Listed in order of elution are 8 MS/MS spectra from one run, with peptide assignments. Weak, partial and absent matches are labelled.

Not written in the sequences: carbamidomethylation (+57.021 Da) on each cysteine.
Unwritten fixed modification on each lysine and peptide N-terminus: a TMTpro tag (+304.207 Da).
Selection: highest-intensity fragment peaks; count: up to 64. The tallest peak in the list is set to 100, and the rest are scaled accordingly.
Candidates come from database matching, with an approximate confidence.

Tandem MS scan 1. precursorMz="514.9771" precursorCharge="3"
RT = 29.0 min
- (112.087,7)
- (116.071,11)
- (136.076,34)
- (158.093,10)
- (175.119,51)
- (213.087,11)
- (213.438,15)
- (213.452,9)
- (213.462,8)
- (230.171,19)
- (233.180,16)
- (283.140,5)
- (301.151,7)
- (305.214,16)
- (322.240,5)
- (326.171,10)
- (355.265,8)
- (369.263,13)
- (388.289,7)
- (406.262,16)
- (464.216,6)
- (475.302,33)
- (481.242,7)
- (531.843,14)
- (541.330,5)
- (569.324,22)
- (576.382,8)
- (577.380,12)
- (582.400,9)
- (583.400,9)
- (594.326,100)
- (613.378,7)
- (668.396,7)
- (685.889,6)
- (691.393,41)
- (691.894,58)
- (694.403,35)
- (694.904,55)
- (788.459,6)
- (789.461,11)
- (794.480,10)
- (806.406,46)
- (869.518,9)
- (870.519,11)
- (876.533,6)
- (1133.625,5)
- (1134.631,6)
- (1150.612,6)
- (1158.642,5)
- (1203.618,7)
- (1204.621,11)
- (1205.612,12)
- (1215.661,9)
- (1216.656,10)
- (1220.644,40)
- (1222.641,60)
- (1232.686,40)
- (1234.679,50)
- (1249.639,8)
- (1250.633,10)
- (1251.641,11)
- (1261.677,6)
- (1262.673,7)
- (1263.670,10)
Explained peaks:
594.326  y4
175.119  y1
806.406  y6
136.076  imm Y
475.302  b3++
305.214  whole tag
531.843  b4++
369.263  b1++
326.171  int. PDI
158.093  y1-NH3
481.242  y3
112.087  imm R-NH3
301.151  y2-NH3
613.378  b5++
464.216  y3-NH3
Shortlist:
1. KPDIYE(me)R (highly likely, 90%)
Modifications: methylation on E6
Error: +2.1 ppm
Species: Homo sapiens
Neutral mass: 1541.909 Da
Stretches of unproven order: P2-D3

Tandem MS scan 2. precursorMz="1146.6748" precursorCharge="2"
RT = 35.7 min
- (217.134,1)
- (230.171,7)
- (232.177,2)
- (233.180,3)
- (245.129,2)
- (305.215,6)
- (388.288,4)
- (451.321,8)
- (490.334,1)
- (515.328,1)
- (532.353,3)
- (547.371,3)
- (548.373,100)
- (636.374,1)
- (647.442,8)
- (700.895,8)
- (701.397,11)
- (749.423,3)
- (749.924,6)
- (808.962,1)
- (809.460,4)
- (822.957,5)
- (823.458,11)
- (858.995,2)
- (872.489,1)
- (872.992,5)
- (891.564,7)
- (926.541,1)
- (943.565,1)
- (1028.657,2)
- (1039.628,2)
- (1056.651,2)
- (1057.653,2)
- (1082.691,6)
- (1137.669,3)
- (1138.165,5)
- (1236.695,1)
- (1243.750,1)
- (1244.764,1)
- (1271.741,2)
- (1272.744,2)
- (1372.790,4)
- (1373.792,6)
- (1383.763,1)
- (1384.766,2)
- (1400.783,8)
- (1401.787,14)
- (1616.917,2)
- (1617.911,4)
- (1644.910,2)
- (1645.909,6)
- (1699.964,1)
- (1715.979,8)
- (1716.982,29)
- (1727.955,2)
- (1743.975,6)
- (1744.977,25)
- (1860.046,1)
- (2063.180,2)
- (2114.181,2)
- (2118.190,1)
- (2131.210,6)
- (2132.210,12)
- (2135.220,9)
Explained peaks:
548.373  y2
1716.982  a13 isotope
1744.977  b13 isotope
1401.787  b10 isotope
823.458  y12-NH3++
701.397  b10++ isotope
1400.783  b10
451.321  y1
647.442  y3
1715.979  a13
700.895  b10++
891.564  y5
1373.792  a10 isotope
1743.975  b13
1645.909  y12-NH3
305.215  whole tag
749.924  b11++ isotope
872.992  b13++ isotope
1138.165  precursor-NH3++ isotope
822.957  b12++
1617.911  a12 isotope
1372.790  a10
532.353  b2
749.423  b11++
1137.669  precursor-NH3++
1057.653  b7 isotope
1644.910  b12
1272.744  b9 isotope
1384.766  b10-NH3 isotope
1271.741  b9
1056.651  b7
245.129  int. PF
1039.628  b7-NH3
1028.657  a7
1616.917  a12
872.489  b13++
515.328  b2-NH3
217.134  int. PF-CO
1383.763  b10-NH3
926.541  b6-NH3
636.374  b9++
1244.764  a9 isotope
1243.750  a9
943.565  b6
Shortlist:
1. ARPNTVISQEPFVPK as its M+1 isotope (almost certain, 99%)
Modifications: only the fixed ones
Species: Homo sapiens
Neutral mass: 2291.335 Da (M+1 peak)
Stretches of unproven order: A1-R2, P3-V6, S8-Q9

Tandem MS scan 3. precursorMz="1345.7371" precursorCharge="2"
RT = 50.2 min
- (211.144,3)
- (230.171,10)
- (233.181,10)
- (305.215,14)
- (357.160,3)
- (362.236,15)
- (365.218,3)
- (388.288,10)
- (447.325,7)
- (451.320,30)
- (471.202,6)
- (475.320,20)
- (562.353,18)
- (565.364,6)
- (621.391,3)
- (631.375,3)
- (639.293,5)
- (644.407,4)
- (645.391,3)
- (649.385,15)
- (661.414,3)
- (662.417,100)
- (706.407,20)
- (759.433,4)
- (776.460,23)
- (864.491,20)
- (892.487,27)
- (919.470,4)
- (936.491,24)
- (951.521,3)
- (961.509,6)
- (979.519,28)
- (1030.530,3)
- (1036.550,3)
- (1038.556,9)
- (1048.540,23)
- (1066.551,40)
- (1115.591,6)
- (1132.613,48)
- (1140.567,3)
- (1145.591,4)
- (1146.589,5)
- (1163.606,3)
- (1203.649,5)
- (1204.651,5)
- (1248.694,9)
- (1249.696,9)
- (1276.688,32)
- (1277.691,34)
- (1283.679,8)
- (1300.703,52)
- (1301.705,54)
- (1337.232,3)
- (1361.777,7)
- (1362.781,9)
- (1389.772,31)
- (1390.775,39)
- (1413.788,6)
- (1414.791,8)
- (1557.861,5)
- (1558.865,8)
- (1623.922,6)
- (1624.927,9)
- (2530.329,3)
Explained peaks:
662.417  y3
1301.705  y9 isotope
1300.703  y9
1132.613  y7
1066.551  b8
1390.775  b11 isotope
1277.691  b10 isotope
1276.688  b10
1389.772  b11
451.320  y1
979.519  b7
892.487  b6
936.491  y5
1048.540  b8-H2O
776.460  y4
475.320  b2
706.407  b5
864.491  a6
562.353  b3
649.385  b4
362.236  b1
305.215  whole tag
1624.927  y12 isotope
1362.781  a11 isotope
1038.556  a8
1249.696  a10 isotope
1248.694  a10
1414.791  y10 isotope
1283.679  y9-NH3
1558.865  b13 isotope
447.325  a2
1361.777  a11
1413.788  y10
961.509  b7-H2O
565.364  y2
1115.591  y7-NH3
1623.922  y12
471.202  int. PVCN
1204.651  y8 isotope
1203.649  y8
639.293  int. PAPVCN
1557.861  b13
1146.589  b9-H2O isotope
1145.591  b9-H2O
759.433  y4-NH3
919.470  y5-NH3
644.407  y3-H2O
951.521  a7
631.375  b4-H2O
645.391  y3-NH3
1163.606  b9
365.218  int. PAPV
621.391  a4
211.144  int. PL
357.160  int. PVC
Shortlist:
1. GLSSGWSSPLLPAPVCNPNK as its M+1 isotope (almost certain, 99%)
Modifications: only the fixed ones
Species: Homo sapiens
Neutral mass: 2689.460 Da (M+1 peak)
Stretches of unproven order: P14-V15

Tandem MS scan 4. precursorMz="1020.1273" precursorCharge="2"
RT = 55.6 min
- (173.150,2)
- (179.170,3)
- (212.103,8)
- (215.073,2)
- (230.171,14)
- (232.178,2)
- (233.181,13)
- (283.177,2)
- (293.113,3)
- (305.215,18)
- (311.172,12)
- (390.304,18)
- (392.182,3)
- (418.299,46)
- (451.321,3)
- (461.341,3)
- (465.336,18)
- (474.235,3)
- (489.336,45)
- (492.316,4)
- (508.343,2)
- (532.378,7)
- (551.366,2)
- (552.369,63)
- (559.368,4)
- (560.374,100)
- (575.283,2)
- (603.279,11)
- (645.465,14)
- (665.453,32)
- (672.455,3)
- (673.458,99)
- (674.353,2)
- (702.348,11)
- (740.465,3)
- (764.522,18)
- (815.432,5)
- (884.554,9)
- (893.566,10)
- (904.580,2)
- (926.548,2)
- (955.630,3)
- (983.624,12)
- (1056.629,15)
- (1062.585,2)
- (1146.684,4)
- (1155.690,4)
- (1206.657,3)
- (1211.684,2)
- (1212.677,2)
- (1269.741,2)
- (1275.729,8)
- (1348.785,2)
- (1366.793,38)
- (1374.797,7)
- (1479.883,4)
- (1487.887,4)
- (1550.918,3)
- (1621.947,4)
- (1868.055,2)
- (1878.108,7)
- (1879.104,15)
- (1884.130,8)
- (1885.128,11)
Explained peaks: no assignments
Shortlist: none found
Neutral mass: 2038.240 Da

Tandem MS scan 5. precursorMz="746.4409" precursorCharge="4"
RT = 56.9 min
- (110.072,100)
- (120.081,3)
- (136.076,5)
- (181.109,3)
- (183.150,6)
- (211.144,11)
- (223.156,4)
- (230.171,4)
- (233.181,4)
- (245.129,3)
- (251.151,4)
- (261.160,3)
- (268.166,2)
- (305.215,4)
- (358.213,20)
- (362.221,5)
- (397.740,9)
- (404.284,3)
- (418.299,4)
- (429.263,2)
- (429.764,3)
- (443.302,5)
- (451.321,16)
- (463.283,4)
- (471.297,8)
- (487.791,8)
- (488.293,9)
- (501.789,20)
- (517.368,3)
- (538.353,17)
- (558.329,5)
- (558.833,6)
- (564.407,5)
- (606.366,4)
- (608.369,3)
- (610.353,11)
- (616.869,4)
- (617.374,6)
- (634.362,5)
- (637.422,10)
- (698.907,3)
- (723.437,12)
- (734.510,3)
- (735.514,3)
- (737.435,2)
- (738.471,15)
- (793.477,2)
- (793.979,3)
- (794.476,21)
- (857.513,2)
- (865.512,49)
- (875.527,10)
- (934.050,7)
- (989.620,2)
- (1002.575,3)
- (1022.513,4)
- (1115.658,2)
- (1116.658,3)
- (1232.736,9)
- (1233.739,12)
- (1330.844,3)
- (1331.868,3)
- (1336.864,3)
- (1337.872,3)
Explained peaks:
110.072  imm H
865.512  b6
794.476  b5
501.789  b7++
358.213  int. PLF
538.353  y2
451.321  y1
738.471  y4
723.437  b4
1233.739  y8 isotope
211.144  int. IP
610.353  b3
875.527  y5
637.422  y3
1232.736  y8
471.297  int. IPLF
183.150  int. IP-CO
617.374  y8++ isotope
558.833  b8++ isotope
136.076  imm Y
558.329  b8++
634.362  int. PLFLY
251.151  int. HI
223.156  int. HI-CO
616.869  y8++
305.215  whole tag
463.283  b2
1002.575  b7
120.081  imm F
793.979  b12++ isotope
245.129  int. PF
429.764  y5-H2O++ isotope
1116.658  b8 isotope
261.160  int. FL
857.513  y5-H2O
429.263  y5-H2O++
793.477  b12++
1115.658  b8
Shortlist:
1. SAFLAAHIPLFLYPFLHTVSK as its M+2 isotope (almost certain, 99%)
Modifications: only the fixed ones
Species: Homo sapiens
Neutral mass: 2981.734 Da (M+2 peak)
Stretches of unproven order: S1-A2, P9-L12, P14-L16

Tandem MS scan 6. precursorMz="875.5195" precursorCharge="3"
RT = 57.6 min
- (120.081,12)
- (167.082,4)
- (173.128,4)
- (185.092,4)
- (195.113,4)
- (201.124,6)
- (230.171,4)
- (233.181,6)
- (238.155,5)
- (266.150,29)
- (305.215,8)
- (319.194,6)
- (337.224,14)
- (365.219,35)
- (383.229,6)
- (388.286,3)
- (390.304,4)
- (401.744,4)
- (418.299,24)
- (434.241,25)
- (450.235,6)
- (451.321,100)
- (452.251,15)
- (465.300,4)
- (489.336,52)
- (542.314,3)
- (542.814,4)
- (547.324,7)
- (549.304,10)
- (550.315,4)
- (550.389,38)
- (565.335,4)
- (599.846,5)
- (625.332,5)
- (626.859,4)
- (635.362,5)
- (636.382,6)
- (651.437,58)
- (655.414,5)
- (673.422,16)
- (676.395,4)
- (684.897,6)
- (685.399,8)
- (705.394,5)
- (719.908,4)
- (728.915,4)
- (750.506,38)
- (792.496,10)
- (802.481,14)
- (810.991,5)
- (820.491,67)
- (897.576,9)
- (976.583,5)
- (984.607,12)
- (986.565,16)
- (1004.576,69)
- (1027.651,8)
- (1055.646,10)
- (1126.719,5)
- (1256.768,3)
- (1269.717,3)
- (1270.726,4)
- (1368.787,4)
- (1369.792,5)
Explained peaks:
451.321  y1
1004.576  b7
820.491  b5
651.437  y3
489.336  b2
550.389  y2
750.506  y4
365.219  int. PPAV
266.150  int. PPA
418.299  b1
986.565  b7-H2O
673.422  b4
452.251  int. PPAVS
802.481  b5-H2O
984.607  y6
120.081  imm F
792.496  a5
1055.646  y7
549.304  int. PSPPAV
897.576  y5
305.215  whole tag
201.124  int. SI
450.235  int. PSPPA
655.414  b4-H2O
976.583  a7
1369.792  b11 isotope
173.128  int. SI-CO
167.082  int. PS-H2O
390.304  a1
185.092  int. PS
195.113  int. PP
1270.726  b10 isotope
1368.787  b11
565.335  int. PPAVSI
1269.717  b10
Shortlist:
1. LAPSFPSPPAVSIASFVTVK as its M+1 isotope (almost certain, 99%)
Modifications: only the fixed ones
Species: Homo sapiens
Neutral mass: 2623.537 Da (M+1 peak)
Stretches of unproven order: P3-S4, P6-S7, P8-A10, S12-I13

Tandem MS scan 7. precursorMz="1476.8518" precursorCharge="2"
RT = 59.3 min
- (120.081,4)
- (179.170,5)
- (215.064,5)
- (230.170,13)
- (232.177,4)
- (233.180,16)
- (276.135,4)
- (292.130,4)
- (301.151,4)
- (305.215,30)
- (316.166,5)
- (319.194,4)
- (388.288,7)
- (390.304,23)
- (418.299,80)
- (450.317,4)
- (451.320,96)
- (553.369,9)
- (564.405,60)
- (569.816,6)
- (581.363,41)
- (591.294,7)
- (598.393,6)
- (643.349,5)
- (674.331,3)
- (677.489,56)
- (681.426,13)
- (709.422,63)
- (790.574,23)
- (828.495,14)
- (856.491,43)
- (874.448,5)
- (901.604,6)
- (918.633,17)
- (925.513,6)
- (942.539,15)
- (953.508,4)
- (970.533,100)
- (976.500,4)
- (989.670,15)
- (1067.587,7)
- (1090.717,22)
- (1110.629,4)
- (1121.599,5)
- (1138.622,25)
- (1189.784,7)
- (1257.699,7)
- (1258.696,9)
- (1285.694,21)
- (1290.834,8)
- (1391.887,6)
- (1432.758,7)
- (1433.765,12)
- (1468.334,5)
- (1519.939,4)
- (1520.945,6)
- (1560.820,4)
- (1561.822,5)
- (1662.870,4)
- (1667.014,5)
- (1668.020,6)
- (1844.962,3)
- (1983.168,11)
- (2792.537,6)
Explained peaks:
970.533  b5
451.320  y1
418.299  b1
709.422  b3
564.405  y2
677.489  y3
856.491  b4
581.363  b2
305.215  whole tag
1138.622  b7
390.304  a1
790.574  y4
1090.717  y7
1285.694  b8
918.633  y5
942.539  a5
989.670  y6
828.495  a4
681.426  a3
1433.765  b9 isotope
1258.696  y19-H2O++
553.369  a2
1290.834  y9
1432.758  b9
1067.587  b6
1189.784  y8
1257.699  a8
591.294  int. PAFFQ
1391.887  y10
1668.020  y12 isotope
901.604  y5-NH3
1520.945  y11 isotope
1561.822  b10 isotope
1667.014  y12
1121.599  b7-NH3
316.166  int. PAF
120.081  imm F
301.151  int. TAQ
292.130  int. YQ
1560.820  b10
276.135  int. QF
1110.629  a7
953.508  b5-NH3
1519.939  y11
1844.962  b13-NH3
Shortlist:
1. LYQFNPAFFQTTVTAQILLK as its M+1 isotope (almost certain, 98%)
Modifications: only the fixed ones
Species: Homo sapiens
Neutral mass: 2951.689 Da (M+1 peak)
Stretches of unproven order: none

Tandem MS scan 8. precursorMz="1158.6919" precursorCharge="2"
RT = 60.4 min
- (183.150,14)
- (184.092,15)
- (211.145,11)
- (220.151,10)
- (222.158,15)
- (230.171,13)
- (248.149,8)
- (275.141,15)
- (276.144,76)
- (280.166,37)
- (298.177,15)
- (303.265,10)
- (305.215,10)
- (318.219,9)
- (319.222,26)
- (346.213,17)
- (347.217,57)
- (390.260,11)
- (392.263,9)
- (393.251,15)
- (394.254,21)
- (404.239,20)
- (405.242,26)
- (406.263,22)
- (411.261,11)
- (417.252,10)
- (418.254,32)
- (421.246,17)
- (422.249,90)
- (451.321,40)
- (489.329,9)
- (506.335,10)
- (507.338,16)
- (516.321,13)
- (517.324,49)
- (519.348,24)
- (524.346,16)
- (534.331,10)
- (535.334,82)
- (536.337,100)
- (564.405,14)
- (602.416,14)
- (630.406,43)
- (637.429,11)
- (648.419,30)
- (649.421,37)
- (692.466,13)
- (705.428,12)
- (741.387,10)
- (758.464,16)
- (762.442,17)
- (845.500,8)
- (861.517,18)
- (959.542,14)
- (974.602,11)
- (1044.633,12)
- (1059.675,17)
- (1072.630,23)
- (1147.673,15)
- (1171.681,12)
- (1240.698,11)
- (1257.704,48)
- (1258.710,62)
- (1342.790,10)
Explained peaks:
451.321  y1
519.348  b2
406.263  b1
861.517  b5
762.442  b4
564.405  y2
692.466  y3
705.428  b3
1171.681  y8
974.602  b6
305.215  whole tag
Shortlist:
1. TIWGVLGLGAFGFQLK as its M+1 isotope (highly likely, 90%)
Modifications: only the fixed ones
Species: Homo sapiens
Neutral mass: 2315.369 Da (M+1 peak)
Stretches of unproven order: G7-L8, G9-F13

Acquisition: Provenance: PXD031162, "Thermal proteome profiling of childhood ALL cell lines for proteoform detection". The sample under study is from Homo sapiens. The sample: material: cells; health: childhood B cell precursor acute lymphoblastic leukemia; extract: soluble protein after heat treatment; fraction: 56. Peptides were generated by digestion with trypsin. Instrument: Q Exactive HF, HCD.